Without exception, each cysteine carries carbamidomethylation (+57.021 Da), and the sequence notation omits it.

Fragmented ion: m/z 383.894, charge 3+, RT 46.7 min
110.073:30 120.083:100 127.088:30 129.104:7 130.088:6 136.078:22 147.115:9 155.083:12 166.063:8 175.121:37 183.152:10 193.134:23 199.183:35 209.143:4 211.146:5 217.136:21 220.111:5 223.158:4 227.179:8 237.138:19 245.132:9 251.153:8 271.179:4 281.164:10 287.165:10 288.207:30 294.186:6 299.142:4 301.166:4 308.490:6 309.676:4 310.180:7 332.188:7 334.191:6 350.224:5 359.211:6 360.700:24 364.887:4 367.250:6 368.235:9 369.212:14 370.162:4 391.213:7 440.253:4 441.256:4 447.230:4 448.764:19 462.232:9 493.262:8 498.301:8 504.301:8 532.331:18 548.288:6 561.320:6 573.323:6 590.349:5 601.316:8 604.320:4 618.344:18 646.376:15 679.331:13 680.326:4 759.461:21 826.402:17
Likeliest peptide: GPVHLNFPLR (99%)
Explained intensity: 66%
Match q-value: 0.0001
Observed mass: 1148.660 Da
Ions assigned:
110.073 30 immonium H
120.083 100 immonium F
127.088 30 a2
129.104 7 n/a
130.088 6 n/a
136.078 22 n/a
147.115 9 n/a
155.083 12 b2
166.063 8 n/a
175.121 37 y1
183.152 10 int. PL-CO
193.134 23 y3(2+)
199.183 35 n/a
209.143 4 int. VH-CO
211.146 5 int. PL
217.136 21 int. FP-CO
220.111 5 n/a
223.158 4 int. HL-CO
227.179 8 n/a
237.138 19 int. VH
245.132 9 int. FP
251.153 8 int. HL
271.179 4 y2-NH3
281.164 10 n/a
287.165 10 n/a
288.207 30 y2
294.186 6 n/a
299.142 4 n/a
301.166 4 b6-NH3(2+)
308.490 6 n/a
309.676 4 b6(2+)
310.180 7 n/a
332.188 7 n/a
334.191 6 int. PVH
350.224 5 int. VHL
359.211 6 n/a
360.700 24 n/a
364.887 4 y9(3+)
367.250 6 y3-H2O
368.235 9 y3-NH3
369.212 14 n/a
370.162 4 n/a
391.213 7 b4
440.253 4 y7-NH3(2+)
441.256 4 n/a
447.230 4 n/a
448.764 19 y7(2+)
462.232 9 n/a
493.262 8 n/a
498.301 8 y8(2+)
504.301 8 b5
532.331 18 y4
548.288 6 n/a
561.320 6 int. PVHLN
573.323 6 n/a
590.349 5 a6
601.316 8 b6-NH3
604.320 4 n/a
618.344 18 b6
646.376 15 y5
679.331 13 n/a
680.326 4 n/a
759.461 21 y6
826.402 17 n/a

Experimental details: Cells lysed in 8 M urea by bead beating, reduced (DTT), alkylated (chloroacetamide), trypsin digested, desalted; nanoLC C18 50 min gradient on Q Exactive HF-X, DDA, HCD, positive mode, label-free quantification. Sample details: material: bacterial cells; medium: meat simulation medium; time: exponential growth phase. Digest: trypsin. Spectra from Q Exactive HF-X, fragmentation method HCD.